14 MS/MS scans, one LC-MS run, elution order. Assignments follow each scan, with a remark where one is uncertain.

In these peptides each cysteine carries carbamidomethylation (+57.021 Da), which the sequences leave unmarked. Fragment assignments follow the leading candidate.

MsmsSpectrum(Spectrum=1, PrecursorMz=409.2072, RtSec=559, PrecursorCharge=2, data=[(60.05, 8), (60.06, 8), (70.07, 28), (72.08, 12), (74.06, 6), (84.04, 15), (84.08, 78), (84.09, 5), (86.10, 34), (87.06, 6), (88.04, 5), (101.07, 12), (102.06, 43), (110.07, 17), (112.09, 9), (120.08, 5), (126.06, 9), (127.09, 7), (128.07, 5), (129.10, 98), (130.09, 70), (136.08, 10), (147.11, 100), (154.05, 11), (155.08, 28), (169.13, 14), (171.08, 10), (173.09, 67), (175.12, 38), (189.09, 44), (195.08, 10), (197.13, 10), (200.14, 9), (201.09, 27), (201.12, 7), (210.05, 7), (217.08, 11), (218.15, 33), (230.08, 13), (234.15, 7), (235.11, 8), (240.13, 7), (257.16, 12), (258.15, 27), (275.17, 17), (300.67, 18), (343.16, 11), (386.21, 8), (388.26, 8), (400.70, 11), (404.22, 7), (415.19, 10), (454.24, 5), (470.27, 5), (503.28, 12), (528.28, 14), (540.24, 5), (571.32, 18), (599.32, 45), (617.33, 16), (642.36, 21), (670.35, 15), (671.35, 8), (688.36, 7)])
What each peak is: y(1) at 147.11 | y(2) at 275.17 | y(3) at 388.26 | y(4) at 503.28 | b(2) at 201.09 | y(1)-H2O at 129.10 | y(1)-NH3 at 130.09 | y(2)-H2O at 257.16 | y(2)-NH3 at 258.15 | y(5)-H2O at 599.32 | a(2) at 173.09 | int NDL at 343.16 | E-H2O immonium at 84.04 | K-NH3 immonium at 84.08 | L/I immonium at 86.10 | N immonium at 87.06 | D immonium at 88.04 | Q immonium at 101.07 | E immonium at 102.06
Putative IDs:
* AENDLQK | 0.90
Theoretical neutral mass: 816.3977 Da
Precursor mass error: +2.6 ppm
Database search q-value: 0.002
Species: Caenorhabditis elegans

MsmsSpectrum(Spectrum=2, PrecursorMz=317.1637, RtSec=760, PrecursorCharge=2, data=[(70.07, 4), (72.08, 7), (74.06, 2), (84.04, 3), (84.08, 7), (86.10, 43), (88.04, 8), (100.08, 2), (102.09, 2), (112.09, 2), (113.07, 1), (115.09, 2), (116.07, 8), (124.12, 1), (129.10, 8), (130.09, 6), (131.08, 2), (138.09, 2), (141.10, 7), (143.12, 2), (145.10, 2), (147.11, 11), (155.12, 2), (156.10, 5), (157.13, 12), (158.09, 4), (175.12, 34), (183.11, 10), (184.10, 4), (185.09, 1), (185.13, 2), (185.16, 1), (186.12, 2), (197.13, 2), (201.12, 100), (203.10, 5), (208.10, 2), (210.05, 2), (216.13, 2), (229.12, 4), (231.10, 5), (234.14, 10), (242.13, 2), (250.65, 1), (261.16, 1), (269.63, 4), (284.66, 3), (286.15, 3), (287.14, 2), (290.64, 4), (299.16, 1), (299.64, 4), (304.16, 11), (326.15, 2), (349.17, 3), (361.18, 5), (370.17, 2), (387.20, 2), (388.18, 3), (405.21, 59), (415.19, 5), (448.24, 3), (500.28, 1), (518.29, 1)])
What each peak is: y(1) at 147.11 | y(3) at 261.16 | y(5) at 405.21 | y(6) at 518.29 | b(2) at 229.12 | y(1)-H2O at 129.10 | y(1)-NH3 at 130.09 | y(2)-H2O at 186.12 | y(5)-H2O at 387.20 | y(5)-NH3 at 388.18 | y(6)-H2O at 500.28 | y(6)-H2O(2+) at 250.65 | a(1) at 88.04 | a(2) at 201.12 | K-NH3 immonium at 84.08 | L/I immonium at 86.10
Putative IDs:
* DIGSGGK | 0.55

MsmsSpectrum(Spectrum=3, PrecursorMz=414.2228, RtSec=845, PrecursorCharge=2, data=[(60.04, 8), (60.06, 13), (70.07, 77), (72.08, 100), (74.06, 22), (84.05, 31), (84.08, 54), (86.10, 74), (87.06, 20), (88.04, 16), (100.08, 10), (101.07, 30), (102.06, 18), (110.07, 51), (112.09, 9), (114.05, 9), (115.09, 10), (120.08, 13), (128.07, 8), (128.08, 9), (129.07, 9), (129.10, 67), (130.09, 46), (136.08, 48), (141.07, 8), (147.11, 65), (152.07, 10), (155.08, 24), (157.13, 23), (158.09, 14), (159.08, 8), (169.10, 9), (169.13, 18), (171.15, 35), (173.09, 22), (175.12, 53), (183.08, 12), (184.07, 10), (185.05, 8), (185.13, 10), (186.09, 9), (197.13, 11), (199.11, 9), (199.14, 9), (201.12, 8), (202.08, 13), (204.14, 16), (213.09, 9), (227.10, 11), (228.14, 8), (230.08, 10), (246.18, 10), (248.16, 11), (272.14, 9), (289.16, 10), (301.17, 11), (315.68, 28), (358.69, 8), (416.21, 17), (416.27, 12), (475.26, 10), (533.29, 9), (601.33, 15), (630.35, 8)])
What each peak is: none
Putative IDs: no confident match

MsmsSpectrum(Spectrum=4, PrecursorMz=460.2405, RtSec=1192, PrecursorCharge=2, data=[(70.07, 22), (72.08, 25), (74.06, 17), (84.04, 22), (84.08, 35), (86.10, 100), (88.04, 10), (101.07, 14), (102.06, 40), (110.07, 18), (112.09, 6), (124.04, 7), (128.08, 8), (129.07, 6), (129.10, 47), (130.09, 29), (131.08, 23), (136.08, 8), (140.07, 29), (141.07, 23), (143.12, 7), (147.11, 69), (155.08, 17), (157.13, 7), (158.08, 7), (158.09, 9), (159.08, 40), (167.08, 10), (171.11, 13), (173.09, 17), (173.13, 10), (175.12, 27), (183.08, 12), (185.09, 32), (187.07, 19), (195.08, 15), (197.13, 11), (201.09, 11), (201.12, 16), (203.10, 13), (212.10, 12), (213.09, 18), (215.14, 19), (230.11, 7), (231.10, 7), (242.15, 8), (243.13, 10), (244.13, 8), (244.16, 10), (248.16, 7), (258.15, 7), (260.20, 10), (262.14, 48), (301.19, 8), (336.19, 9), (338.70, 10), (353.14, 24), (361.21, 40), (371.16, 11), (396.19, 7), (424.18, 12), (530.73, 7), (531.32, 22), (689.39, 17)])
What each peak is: y(1) at 147.11 | y(2) at 262.14 | y(3) at 361.21 | y(5) at 531.32 | y(7) at 689.39 | b(2) at 231.10 | y(1)-H2O at 129.10 | y(1)-NH3 at 130.09 | y(2)-H2O at 244.13 | y(7)-H2O(2+) at 336.19 | b(2)-H2O at 213.09 | b(4)-H2O at 371.16 | a(1) at 102.06 | a(2) at 203.10 | int GTA-H2O at 212.10 | int GTA at 230.11 | V immonium at 72.08 | T immonium at 74.06 | E-H2O immonium at 84.04 | K-NH3 immonium at 84.08 | D immonium at 88.04
Putative IDs:
* ETGTAVVDK | 0.90
Theoretical neutral mass: 918.4658 Da
Precursor mass error: +0.7 ppm
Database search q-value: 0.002
Species: Caenorhabditis elegans

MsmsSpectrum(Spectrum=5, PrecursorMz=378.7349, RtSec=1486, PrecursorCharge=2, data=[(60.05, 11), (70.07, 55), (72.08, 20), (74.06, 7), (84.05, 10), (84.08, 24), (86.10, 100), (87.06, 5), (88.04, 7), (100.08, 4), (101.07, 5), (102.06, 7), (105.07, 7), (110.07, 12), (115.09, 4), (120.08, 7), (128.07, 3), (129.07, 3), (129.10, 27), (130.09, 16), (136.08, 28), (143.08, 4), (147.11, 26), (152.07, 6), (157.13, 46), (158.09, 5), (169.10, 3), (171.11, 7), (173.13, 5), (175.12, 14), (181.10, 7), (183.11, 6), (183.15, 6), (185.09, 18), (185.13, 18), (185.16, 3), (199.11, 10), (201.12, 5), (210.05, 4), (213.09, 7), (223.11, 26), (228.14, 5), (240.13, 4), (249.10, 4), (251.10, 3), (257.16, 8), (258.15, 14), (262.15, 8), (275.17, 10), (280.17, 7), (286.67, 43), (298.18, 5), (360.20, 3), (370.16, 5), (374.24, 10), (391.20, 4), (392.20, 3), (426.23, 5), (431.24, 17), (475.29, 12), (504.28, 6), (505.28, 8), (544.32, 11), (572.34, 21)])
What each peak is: y(1) at 147.11 | y(2) at 275.17 | y(3) at 374.24 | y(4) at 475.29 | y(5) at 572.34 | y(5)(2+) at 286.67 | b(2) at 185.13 | y(1)-H2O at 129.10 | y(1)-NH3 at 130.09 | y(2)-H2O at 257.16 | y(2)-NH3 at 258.15 | a(2) at 157.13 | int AP at 169.10 | int PT-CO at 171.11 | int TV-CO at 173.13 | int PT-H2O at 181.10 | int TV-H2O at 183.11 | int PT at 199.11 | int TV at 201.12 | int VQ at 228.14 | int PTV-H2O at 280.17 | int PTV at 298.18 | int PTVQ at 426.23 | P immonium at 70.07 | V immonium at 72.08 | T immonium at 74.06 | Q-NH3 immonium at 84.05 | K-NH3 immonium at 84.08 | L/I immonium at 86.10 | Q immonium at 101.07
Putative IDs:
* LAPTVQK | 0.85
Theoretical neutral mass: 755.4541 Da
Precursor mass error: +1.5 ppm
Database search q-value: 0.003
Species: Caenorhabditis elegans

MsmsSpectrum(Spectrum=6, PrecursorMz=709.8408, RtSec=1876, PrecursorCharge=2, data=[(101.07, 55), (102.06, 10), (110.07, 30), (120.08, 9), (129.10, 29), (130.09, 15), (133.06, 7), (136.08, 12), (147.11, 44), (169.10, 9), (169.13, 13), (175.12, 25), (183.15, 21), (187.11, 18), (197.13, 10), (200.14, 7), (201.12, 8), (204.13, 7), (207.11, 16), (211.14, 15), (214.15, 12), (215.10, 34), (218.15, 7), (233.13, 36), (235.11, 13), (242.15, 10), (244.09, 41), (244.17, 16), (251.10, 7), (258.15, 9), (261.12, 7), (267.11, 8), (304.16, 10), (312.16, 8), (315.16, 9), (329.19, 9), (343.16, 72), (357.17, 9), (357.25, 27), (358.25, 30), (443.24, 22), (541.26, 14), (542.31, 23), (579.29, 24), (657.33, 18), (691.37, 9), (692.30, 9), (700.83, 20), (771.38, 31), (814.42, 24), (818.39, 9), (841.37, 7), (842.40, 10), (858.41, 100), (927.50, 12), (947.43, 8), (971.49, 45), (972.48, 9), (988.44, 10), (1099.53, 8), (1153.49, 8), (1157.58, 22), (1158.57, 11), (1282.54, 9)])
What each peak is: none
Putative IDs: no peptide assigned

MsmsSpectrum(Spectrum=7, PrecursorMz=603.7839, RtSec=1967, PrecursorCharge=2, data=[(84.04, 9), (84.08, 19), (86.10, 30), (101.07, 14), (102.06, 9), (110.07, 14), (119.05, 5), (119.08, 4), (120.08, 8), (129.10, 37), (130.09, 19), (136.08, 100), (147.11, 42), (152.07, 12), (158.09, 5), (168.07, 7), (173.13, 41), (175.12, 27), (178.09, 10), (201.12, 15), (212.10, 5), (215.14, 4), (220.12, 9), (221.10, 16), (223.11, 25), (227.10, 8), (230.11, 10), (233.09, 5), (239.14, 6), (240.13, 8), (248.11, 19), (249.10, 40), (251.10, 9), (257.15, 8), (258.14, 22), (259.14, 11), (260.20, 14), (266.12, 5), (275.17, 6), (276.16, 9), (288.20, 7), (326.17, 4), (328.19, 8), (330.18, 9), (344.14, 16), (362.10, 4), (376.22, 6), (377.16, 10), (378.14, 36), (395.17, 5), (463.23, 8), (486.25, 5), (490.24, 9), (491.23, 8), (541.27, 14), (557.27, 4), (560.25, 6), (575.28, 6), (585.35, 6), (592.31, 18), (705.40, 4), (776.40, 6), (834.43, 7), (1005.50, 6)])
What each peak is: none
Putative IDs: unassigned

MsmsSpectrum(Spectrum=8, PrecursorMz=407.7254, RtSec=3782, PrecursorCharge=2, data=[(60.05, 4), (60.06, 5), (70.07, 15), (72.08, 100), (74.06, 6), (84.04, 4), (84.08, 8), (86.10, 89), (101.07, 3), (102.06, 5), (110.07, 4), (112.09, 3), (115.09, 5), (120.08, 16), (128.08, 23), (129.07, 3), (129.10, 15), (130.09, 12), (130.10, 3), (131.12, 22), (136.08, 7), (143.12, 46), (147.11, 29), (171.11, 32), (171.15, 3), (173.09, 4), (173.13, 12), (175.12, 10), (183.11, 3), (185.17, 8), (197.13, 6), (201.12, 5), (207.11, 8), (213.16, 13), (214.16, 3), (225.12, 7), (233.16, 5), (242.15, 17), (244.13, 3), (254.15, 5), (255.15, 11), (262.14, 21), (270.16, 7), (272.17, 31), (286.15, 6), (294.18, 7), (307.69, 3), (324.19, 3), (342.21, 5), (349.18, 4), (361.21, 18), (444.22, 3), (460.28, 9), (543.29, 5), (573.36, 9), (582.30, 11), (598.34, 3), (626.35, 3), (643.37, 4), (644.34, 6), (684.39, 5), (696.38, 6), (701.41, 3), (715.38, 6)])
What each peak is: y(1) at 147.11 | y(5) at 543.29 | y(6) at 644.34 | y(7) at 715.38 | b(2) at 171.11 | y(1)-H2O at 129.10 | y(1)-NH3 at 130.09 | y(7)-H2O(2+) at 349.18 | b(3)-H2O at 254.15 | a(2) at 143.12 | P immonium at 70.07 | V immonium at 72.08 | T immonium at 74.06 | Q-NH3 immonium at 84.04 | K-NH3 immonium at 84.08 | Q immonium at 101.07
Putative IDs:
* VATNQGPK | 0.65

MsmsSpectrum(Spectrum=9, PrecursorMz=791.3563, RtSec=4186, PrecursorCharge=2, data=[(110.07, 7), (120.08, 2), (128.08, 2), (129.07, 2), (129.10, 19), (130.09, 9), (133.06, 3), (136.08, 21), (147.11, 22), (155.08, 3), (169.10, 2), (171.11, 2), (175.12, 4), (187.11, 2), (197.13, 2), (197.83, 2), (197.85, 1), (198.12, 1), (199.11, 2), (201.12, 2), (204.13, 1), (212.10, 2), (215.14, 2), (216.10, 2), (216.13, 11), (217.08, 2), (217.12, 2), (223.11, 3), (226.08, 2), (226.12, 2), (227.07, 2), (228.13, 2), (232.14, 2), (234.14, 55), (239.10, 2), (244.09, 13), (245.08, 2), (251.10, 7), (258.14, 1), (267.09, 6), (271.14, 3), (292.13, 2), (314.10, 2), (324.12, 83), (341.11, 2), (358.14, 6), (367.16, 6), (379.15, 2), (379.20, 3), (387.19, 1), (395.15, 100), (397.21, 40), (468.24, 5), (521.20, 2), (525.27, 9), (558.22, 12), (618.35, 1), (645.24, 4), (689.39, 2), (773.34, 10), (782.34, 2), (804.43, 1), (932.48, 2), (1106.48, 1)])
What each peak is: none
Putative IDs: unidentified

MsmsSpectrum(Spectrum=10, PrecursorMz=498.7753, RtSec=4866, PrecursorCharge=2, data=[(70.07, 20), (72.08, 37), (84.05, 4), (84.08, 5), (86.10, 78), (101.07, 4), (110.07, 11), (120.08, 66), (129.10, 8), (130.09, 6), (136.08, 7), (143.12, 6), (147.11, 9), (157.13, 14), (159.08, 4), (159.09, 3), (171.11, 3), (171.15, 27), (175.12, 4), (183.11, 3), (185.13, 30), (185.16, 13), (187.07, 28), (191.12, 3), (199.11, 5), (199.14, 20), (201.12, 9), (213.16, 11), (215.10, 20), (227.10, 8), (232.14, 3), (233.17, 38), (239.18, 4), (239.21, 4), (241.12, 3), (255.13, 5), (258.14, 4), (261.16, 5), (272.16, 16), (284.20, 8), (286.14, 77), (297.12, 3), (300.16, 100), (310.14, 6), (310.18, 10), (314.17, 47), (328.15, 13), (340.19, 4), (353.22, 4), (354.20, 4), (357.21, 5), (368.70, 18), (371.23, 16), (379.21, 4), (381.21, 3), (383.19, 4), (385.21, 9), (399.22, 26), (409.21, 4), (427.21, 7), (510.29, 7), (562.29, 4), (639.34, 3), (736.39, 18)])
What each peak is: y(1) at 147.11 | y(2) at 310.18 | y(4) at 510.29 | y(5) at 639.34 | y(6) at 736.39 | y(6)(2+) at 368.70 | b(2) at 261.16 | y(1)-H2O at 129.10 | y(1)-NH3 at 130.09 | a(2) at 233.17 | int PET-H2O at 310.14 | int PET at 328.15 | P immonium at 70.07 | V immonium at 72.08 | E-H2O immonium at 84.05 | K-NH3 immonium at 84.08 | L/I immonium at 86.10 | F immonium at 120.08 | Y immonium at 136.08
Putative IDs:
* FLPETVYK | 0.70

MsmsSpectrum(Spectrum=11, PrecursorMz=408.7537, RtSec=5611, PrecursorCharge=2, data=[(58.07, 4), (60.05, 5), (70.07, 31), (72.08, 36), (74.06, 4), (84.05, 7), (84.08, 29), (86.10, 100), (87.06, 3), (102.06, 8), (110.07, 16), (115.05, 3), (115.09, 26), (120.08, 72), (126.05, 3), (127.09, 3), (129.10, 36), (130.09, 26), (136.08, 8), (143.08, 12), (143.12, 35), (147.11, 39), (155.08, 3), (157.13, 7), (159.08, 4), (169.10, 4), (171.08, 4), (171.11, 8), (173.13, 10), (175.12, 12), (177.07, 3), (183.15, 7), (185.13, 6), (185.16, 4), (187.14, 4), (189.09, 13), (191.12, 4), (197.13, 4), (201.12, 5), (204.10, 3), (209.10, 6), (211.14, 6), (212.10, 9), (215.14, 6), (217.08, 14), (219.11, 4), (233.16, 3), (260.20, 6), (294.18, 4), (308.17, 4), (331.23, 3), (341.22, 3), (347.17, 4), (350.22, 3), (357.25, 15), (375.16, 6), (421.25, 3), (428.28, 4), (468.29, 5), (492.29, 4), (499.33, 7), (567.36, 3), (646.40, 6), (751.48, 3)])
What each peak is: y(1) at 147.11 | y(2) at 260.20 | y(3) at 357.25 | y(4) at 428.28 | y(5) at 499.33 | y(6) at 646.40 | b(2) at 171.11 | y(1)-H2O at 129.10 | y(1)-NH3 at 130.09 | a(2) at 143.12 | int AA-CO at 115.09 | int AA at 143.08 | int AP at 169.10 | int PI-CO at 183.15 | int FA-CO at 191.12 | int PI at 211.14 | int FA at 219.11 | P immonium at 70.07 | K-NH3 immonium at 84.08 | L/I immonium at 86.10 | F immonium at 120.08
Putative IDs:
* GLFAAPIK | 0.90
Theoretical neutral mass: 815.4905 Da
Precursor mass error: +2.8 ppm
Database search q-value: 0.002
Species: Caenorhabditis elegans

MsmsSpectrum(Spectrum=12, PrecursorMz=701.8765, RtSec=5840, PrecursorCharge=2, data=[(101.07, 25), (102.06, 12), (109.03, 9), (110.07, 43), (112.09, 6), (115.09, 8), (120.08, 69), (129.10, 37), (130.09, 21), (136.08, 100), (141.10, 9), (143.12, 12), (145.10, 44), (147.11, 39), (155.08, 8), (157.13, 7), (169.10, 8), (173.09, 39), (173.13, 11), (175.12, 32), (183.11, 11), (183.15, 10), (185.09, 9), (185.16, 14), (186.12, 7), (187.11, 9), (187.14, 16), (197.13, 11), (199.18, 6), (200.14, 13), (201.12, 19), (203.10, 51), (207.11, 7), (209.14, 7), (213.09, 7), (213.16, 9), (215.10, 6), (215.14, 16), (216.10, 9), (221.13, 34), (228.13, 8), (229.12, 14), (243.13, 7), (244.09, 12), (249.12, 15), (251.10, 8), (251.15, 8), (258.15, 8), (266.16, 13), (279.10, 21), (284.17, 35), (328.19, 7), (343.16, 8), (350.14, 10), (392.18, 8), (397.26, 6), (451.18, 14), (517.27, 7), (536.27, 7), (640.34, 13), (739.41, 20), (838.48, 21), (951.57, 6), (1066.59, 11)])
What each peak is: none
Putative IDs: unassigned
Several fragments fit a peptide of similar m/z: TAYDLVVDQIHK/2 at m/z 701.37, with y(1) at 147.11 | b(2) at 173.09 | y(2) at 284.17 | y(3) at 397.26 | b(4) at 451.18 | y(5) at 640.34 | y(6) at 739.41 | y(7) at 838.48 | y(8) at 951.57 | y(9) at 1066.59

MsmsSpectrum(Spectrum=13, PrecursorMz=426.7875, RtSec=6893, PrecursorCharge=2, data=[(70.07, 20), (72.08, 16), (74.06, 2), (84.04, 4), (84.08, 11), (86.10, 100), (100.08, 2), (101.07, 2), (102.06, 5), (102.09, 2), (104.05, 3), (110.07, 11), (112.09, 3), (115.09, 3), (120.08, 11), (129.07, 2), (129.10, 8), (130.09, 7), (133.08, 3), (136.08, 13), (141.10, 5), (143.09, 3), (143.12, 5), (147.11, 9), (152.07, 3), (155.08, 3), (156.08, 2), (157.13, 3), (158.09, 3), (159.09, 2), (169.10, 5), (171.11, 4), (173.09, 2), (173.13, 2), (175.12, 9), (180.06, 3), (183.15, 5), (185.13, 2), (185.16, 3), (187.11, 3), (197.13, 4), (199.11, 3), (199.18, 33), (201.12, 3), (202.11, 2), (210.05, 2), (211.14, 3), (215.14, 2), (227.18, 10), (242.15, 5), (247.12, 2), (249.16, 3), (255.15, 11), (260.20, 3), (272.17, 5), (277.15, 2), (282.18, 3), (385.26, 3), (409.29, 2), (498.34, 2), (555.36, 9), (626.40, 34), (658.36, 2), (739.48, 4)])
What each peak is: y(1) at 175.12 | y(2) at 272.17 | y(3) at 385.26 | y(4) at 498.34 | y(5) at 555.36 | y(6) at 626.40 | y(7) at 739.48 | b(2) at 227.18 | y(1)-NH3 at 158.09 | y(2)-NH3 at 255.15 | a(2) at 199.18 | int AG-CO at 101.07 | int AG at 129.07 | int GL-CO at 143.12 | int LA-CO at 157.13 | int GL at 171.11 | int LP-CO at 183.15 | int LA at 185.13 | int LP at 211.14 | int LAG at 242.15 | P immonium at 70.07 | L/I immonium at 86.10 | R-NH3 immonium at 112.09
Putative IDs:
* LLAGLLPR | 0.98
Theoretical neutral mass: 851.5593 Da
Precursor mass error: +1.4 ppm
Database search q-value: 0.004
Species: Caenorhabditis elegans

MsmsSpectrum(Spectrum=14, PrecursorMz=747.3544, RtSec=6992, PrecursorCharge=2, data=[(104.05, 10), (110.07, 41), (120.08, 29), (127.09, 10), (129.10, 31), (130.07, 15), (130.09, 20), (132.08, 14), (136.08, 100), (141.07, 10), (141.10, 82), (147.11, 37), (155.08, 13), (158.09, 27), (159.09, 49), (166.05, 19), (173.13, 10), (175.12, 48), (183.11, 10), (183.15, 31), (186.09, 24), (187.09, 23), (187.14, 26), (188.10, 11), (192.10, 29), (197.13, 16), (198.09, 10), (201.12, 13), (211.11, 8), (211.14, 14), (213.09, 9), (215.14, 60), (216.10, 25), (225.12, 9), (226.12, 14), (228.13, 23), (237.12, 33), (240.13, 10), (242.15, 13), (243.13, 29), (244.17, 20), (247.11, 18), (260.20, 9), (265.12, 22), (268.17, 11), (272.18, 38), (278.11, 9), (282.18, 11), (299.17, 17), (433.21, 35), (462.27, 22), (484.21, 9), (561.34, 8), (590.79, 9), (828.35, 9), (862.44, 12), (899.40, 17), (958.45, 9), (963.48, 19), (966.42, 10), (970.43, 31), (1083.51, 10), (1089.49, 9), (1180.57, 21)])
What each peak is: none
Putative IDs: no confident match

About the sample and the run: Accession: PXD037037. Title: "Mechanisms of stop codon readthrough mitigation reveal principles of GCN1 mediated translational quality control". Species in the dataset: Caenorhabditis elegans and Homo sapiens. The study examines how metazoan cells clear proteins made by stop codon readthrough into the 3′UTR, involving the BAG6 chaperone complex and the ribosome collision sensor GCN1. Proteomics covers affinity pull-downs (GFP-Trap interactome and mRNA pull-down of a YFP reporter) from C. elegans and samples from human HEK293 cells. The enzyme used for digestion was trypsin. Acquisition: HCD on Q Exactive HF.